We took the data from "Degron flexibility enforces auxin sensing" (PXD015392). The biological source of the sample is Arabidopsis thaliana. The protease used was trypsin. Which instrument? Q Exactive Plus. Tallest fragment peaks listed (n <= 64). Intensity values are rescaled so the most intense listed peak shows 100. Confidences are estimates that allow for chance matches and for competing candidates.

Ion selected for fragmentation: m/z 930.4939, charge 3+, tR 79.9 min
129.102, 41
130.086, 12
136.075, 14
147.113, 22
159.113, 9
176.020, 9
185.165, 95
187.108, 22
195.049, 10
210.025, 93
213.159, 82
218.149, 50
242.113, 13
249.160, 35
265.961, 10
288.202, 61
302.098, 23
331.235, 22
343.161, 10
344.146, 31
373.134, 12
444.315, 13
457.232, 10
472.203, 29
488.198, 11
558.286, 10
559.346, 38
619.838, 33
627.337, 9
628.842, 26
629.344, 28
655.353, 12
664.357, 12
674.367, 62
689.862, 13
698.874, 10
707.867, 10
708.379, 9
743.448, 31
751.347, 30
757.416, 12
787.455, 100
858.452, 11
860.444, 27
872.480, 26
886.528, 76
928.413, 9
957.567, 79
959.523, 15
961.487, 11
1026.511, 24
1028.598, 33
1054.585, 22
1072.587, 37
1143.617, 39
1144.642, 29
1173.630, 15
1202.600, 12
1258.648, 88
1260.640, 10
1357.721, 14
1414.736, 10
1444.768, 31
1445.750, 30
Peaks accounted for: y1 at 147.11; y2 at 218.15; y3 at 331.24; y4 at 444.32; y5 at 559.35; y6 at 674.37; y7 at 787.46; y8 at 886.53; y9 at 957.57; y10 at 1028.60; y11 at 1143.62; y12 at 1258.65; y13 at 1357.72; y14 at 1444.77; b2 at 213.16; b5 at 558.29; b7 at 757.42; b8 at 858.45; b9 at 959.52; b10 at 1072.59; b11 at 1173.63; y1-H2O at 129.10; y1-NH3 at 130.09; b10-H2O at 1054.59; b12-H2O^2 at 628.84; b12-NH3^2 at 629.34; b13-H2O^2 at 664.36; b14-H2O at 1414.74; b14-H2O^2 at 707.87; b14-NH3^2 at 708.38; a2 at 185.17; internal SV-CO at 159.11; internal SV at 187.11; internal DDA at 302.10; internal IDD at 344.15; internal DDAA at 373.13; internal IDDL at 457.23
Candidate peptides:
#1 IVTDEKATTLTTASVDDAAVIDDLIAK [very strong]
Modifications: none; Monoisotopic mass: 2788.4594 Da; Precursor error: +0.2 ppm; Intensity explained: 67%; Cleavages seen: 21 of 26; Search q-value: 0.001